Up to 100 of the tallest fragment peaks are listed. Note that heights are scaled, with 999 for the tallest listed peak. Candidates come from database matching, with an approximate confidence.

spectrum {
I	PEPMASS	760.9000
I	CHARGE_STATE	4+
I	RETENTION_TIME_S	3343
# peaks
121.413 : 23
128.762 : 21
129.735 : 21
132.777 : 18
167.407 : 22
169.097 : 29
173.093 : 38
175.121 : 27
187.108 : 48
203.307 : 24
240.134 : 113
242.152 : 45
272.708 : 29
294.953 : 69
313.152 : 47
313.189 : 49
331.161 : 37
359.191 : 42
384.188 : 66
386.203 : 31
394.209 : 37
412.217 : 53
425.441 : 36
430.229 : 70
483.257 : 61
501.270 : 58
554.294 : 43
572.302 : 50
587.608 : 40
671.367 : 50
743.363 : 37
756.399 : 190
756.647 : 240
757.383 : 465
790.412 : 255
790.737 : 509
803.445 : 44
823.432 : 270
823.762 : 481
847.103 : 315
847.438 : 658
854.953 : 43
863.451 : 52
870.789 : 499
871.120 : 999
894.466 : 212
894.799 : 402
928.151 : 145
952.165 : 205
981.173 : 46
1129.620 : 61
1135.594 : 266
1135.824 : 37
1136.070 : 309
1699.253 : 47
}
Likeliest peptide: VSATAAAVVPEQHASVAGQHPLDWLLTDR as its M+1 isotope
Confidence: 85%
Next best: -
PTMs: none
Calculated monoisotopic mass: 3038.5574 Da
Explained intensity: 74%
Protein match: BMP/retinoic acid-inducible neural-specific protein 2 (BRINP2, Q9C0B6)
Organism: Homo sapiens
Residues whose order the peaks leave open: V1-S2, P10-D23, W24-D28
Peaks accounted for: y24+++ iso1 at 871.12; y23+++ iso1 at 847.44; y24+++ at 870.79; y22+++ iso1 at 823.76; y20+++ at 757.38; y25+++ iso1 at 894.80; y23+++ at 847.10; y22+++ at 823.43; y21+++ at 790.41; parent-NH3++++ iso1 at 756.65; y25+++ at 894.47; parent-NH3++++ at 756.40; y26+++ at 928.15; b3-H2O at 240.13; b5 at 430.23; b6-H2O at 483.26; b6 at 501.27; b5-H2O at 412.22; b7 at 572.30; b8 at 671.37; int(AAAV) at 313.19; b2 at 187.11; int(AAV) at 242.15; y6 at 803.45; b7-H2O at 554.29; b4 at 359.19; int(SATA) at 331.16; b2-H2O at 169.10; y1 at 175.12

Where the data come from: Sample origin: Homo sapiens. Fragmentation method: HCD.